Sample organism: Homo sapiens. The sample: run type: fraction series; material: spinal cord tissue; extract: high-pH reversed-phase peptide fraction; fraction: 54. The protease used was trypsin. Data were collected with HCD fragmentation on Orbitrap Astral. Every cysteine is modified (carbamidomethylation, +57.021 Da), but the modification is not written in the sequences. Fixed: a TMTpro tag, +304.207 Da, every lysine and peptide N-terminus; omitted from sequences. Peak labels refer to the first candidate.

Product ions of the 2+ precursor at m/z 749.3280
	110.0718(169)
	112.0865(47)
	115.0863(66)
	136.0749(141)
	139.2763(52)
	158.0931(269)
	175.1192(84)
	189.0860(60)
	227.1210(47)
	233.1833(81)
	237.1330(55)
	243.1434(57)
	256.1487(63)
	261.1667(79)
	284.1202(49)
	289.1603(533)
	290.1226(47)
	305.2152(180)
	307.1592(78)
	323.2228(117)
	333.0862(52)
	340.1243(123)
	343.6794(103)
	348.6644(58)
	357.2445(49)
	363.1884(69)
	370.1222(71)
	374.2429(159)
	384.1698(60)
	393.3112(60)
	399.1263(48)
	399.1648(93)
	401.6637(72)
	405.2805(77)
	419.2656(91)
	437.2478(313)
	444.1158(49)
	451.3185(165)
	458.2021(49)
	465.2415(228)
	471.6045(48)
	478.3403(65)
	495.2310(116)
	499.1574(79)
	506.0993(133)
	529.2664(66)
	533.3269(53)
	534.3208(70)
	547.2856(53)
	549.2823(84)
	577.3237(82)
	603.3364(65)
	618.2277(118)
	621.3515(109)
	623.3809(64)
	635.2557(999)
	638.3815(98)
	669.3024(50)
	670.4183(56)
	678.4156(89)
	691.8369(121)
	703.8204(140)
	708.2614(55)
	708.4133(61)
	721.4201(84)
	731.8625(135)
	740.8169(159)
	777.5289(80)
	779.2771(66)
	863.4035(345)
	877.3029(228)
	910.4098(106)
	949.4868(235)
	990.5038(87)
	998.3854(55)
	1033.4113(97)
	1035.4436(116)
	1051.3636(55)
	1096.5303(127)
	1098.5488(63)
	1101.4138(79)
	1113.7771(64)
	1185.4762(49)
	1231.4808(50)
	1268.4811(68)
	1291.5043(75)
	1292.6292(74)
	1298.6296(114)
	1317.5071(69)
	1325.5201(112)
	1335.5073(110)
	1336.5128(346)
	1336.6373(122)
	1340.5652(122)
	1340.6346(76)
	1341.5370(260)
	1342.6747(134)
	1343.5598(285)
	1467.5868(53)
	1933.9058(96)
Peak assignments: 175.12 -> y1 +R | 289.16 -> y3 +GG | 635.26 -> y6 +CGE | 1033.41 -> y9 +PWD | 465.24 -> b1 +C | 863.40 -> b4 +PWD | 158.09 -> y1-NH3 | 458.20 -> y5-NH3 | 618.23 -> y6-NH3 | 437.25 -> a1 | 740.82 -> prec-NH3++ | 333.09 -> int DCG | 399.16 -> int PWD | 112.09 -> R-NH3 immonium | 305.22 -> intact tag
Best match: CPWDCGEGGR
Confidence: 35%
Neutral mass: 1496.641 Da